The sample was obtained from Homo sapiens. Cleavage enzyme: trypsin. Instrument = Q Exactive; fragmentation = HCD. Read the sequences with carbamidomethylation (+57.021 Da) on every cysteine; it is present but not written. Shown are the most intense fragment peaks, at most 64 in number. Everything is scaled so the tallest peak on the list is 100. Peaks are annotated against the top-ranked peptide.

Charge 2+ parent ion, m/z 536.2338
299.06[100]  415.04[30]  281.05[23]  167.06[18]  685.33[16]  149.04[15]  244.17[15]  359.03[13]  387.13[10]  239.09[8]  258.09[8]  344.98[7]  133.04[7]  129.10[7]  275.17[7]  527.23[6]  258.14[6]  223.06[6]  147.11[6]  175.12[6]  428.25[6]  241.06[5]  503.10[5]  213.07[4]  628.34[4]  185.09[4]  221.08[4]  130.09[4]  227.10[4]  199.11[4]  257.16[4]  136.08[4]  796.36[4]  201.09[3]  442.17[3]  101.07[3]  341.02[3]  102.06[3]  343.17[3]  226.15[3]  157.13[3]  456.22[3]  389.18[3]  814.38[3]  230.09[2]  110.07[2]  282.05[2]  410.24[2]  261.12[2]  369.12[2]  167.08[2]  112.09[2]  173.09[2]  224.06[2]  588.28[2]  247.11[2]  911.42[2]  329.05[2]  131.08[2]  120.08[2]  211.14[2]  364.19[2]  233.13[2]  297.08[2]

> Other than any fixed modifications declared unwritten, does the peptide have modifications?
No, none to report.

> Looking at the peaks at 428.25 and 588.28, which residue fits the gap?
The step is 160.03; cysteine (C) with carbamidomethylation has residue mass 160.03 and matches it.

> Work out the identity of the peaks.
ion	m/z
immonium E	102.06
y1-H2O	129.10
y1-NH3	130.09
a1	133.04
y1	147.11
y2-H2O	226.15
a2	230.09
y2	244.17
b2	258.09
y6 2+	343.17
b3-H2O	369.12
b3	387.13
y4-H2O	410.24
y4	428.25
int. PCPS	442.17
y8 2+	456.22
precursor-H2O 2+	527.23
y5	588.28
y6	685.33
y7-H2O	796.36
y7	814.38
y8	911.42

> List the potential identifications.
CPEPCPSPK (prob. 90%)

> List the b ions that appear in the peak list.
b2 and b3.

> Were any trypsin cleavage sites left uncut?
There are none.

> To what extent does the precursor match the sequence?
Calculation gives m/z 536.2335, hence an error of +0.5 ppm.

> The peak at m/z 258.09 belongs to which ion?
mz=258.09; ion=b2; description=the first 2 residues (CP), charge 1+